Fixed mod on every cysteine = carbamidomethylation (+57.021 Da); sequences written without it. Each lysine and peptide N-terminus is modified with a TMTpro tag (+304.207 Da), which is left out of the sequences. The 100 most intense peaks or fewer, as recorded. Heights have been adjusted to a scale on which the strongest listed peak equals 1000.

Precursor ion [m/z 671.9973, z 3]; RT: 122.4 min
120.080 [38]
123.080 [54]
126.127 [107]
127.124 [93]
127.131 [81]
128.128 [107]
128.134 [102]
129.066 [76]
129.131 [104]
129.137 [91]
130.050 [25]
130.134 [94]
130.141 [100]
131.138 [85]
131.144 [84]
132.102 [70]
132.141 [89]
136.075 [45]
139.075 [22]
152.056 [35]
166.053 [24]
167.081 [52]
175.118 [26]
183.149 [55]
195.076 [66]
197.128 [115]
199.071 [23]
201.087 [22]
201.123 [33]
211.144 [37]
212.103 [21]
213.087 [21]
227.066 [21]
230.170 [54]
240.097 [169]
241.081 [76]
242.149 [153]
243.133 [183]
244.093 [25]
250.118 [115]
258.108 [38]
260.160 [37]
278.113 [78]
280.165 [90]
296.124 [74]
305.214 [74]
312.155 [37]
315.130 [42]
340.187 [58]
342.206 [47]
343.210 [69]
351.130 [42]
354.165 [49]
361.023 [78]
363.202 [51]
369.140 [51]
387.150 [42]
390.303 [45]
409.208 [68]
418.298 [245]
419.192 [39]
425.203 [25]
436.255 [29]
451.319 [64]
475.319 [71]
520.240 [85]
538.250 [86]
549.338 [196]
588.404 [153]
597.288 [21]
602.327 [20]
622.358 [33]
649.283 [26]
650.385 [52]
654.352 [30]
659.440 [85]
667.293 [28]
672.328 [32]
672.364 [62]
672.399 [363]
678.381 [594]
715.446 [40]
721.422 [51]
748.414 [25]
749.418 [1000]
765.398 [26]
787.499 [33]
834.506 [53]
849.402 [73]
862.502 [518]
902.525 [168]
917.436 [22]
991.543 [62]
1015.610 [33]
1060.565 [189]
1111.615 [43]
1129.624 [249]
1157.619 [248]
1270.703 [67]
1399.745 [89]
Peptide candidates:
1. LMEALES(ph)PLEEQQI (99%)
Chemical formula: C78[13C]7H142N17[15N]2O32PS | Precursor mass error: -0.1 ppm | Backbone bonds with an ion: 7 of 13 | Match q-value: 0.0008 | Protein: Chromosome alignment-maintaining phosphoprotein 1 (Champ1, Q8K327) | Location: 789-802 | Taxon: Mus musculus | Neutral mass: 2012.970 Da | Order taken from the database: S7-Q12, Q13-I14
Peak assignments: {"126.127": "tag reporter", "127.124": "tag reporter", "127.131": "tag reporter", "128.128": "tag reporter", "128.134": "tag reporter", "129.131": "tag reporter", "129.137": "tag reporter", "130.134": "tag reporter", "130.141": "tag reporter", "131.138": "tag reporter", "131.144": "tag reporter", "132.141": "tag reporter", "183.149": "PL-CO internal", "201.087": "EA internal", "211.144": "PL internal", "240.097": "EQ-H2O internal", "242.149": "y2-H2O", "243.133": "y2-NH3", "258.108": "EQ internal", "260.160": "y2", "305.214": "tag ion", "340.187": "PLE internal", "369.140": "EEQ-H2O internal", "387.150": "EEQ internal", "390.303": "a1", "418.298": "b1", "549.338": "b2", "597.288": "PLEEQ internal", "650.385": "a3", "678.381": "b3", "721.422": "a4", "749.418": "b4", "834.506": "a5", "862.502": "b5", "991.543": "b6", "1060.565": "b7-H3PO4", "1157.619": "b8-H3PO4", "1270.703": "b9-H3PO4", "1399.745": "b10-H3PO4"}

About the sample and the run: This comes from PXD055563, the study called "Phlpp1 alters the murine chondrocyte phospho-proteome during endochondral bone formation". Taxonomy: Mus musculus. The sample: material: chondrocytes; extract: phosphopeptide enriched (Fe-NTA); fraction: 02. Enzyme: trypsin. Instrument of acquisition: Orbitrap Fusion Lumos.